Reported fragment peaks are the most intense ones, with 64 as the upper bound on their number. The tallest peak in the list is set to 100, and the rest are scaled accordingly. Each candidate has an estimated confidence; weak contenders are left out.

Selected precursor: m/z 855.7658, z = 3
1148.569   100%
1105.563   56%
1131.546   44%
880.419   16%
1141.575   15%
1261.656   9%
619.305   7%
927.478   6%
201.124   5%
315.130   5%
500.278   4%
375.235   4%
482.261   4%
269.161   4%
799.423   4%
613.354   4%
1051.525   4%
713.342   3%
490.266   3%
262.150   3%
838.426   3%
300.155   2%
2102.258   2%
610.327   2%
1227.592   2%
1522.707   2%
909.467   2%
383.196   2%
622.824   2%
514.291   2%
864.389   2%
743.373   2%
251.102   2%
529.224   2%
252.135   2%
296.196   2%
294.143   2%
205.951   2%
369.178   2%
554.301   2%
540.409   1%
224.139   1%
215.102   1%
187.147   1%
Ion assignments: y2+ +SR (262.150), y3+ +I (375.235), y4+ +D (490.266), y5+ +E (619.305), y7+ +NF (880.419), y8+ +K(+43.01) (1051.525), y9+ +P (1148.569), y10+ +L (1261.656), b2+ +VT (201.124), b5+ +LDA (500.278), b6+ +L (613.354), b8+ +DA (799.423), b10+ +GA (927.478), b12+ +VD (1141.575), y9-NH3+ (1131.546), y10-NH3++ (622.824), y12-NH3+ (1522.707), b3-H2O+ (296.196), b5-H2O+ (482.261), b9-H2O+ (838.426), b10-H2O+ (909.467), internal-VD (215.102), internal-PK(+43.01) (269.161), internal-LDA (300.155), internal-DAGA (315.130)
Match: VTLDALDAGAVDYLPK(+43.01)NFEDISR, probability 0.90
Modifications: carbamylation on K16
Formula: C113H177N29O39
Bond coverage: 14 of 22
Organism: Pseudomonas aeruginosa
Observed mass: 2564.276 Da

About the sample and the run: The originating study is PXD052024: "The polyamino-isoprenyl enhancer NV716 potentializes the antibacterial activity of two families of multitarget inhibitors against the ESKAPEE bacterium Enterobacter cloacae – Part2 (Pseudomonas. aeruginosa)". Material from Pseudomonas aeruginosa BWHPSA046 was analysed. Sample conditions: strain: PAO1; material: total cell lysate; extract: streptavidin enrichment of desthiobiotin-clicked proteins. The protease used was trypsin. Instrument: Q Exactive Plus. Charge deconvolution was applied to those fragments whose charge was readable.